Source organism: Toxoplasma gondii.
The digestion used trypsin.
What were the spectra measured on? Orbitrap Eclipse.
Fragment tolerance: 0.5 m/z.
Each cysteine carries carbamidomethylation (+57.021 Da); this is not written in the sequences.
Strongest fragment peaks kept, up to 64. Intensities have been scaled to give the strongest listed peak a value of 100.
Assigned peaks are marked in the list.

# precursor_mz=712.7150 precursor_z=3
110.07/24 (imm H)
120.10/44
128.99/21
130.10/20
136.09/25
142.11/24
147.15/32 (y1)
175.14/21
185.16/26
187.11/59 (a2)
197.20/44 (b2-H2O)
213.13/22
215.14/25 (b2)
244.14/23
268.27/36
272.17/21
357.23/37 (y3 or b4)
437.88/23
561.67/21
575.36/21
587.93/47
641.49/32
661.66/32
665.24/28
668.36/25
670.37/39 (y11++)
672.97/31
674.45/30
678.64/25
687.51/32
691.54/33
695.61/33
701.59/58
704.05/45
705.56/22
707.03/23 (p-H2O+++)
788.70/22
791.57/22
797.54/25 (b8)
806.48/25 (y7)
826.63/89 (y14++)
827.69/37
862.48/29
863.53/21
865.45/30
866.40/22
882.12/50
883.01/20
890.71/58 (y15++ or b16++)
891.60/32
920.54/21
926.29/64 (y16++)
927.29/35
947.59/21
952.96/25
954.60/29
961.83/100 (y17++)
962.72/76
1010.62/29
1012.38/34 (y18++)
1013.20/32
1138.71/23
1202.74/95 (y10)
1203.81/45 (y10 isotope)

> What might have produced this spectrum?
LTAAQALQHPWISTCTPLK, probability 99%